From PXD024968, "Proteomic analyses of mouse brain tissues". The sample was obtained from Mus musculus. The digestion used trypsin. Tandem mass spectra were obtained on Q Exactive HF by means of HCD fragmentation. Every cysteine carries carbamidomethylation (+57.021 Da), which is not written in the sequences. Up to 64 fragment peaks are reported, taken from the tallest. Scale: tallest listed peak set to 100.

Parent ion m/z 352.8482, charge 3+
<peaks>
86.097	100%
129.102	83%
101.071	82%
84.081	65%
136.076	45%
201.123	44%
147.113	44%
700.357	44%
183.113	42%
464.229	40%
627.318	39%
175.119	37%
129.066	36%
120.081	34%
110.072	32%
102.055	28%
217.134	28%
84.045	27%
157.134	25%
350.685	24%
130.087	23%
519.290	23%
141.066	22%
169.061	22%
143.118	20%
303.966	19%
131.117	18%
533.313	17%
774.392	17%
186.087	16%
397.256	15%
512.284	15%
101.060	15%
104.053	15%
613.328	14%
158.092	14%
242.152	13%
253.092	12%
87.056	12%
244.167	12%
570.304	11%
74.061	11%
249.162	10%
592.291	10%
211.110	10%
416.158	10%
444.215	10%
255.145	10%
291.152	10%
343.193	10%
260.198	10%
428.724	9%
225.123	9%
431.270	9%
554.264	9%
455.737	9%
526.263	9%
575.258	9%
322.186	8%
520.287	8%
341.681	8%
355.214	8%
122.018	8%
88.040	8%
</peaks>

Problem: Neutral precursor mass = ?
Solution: By the relation M = (m/z − 1.00728) × 3, M is 1055.523 Da.

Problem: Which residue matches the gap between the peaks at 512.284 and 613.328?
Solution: Observed 101.044, residue mass 101.048, matched to threonine (T).

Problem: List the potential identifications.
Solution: GAEVSTDHLK
Conf.: confident
Lower-ranked matches: none

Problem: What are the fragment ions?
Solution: [(147.113, "y1"), (74.061, "y1²⁺"), (260.198, "y2"), (397.256, "y3"), (512.284, "y4"), (613.328, "y5"), (700.357, "y6"), (350.685, "y6²⁺"), (129.066, "b2"), (444.215, "b5"), (129.102, "y1-H2O"), (130.087, "y1-NH3"), (341.681, "y6-H2O²⁺"), (455.737, "y8-H2O²⁺"), (101.071, "a2"), (84.045, "immonium E-H2O"), (84.081, "immonium K-NH3"), (86.097, "immonium L/I"), (88.040, "immonium D"), (102.055, "immonium E"), (110.072, "immonium H")]

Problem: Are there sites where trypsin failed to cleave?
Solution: No missed cleavages.

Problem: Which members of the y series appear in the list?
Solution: y1, y2, y3, y4, y5 and y6.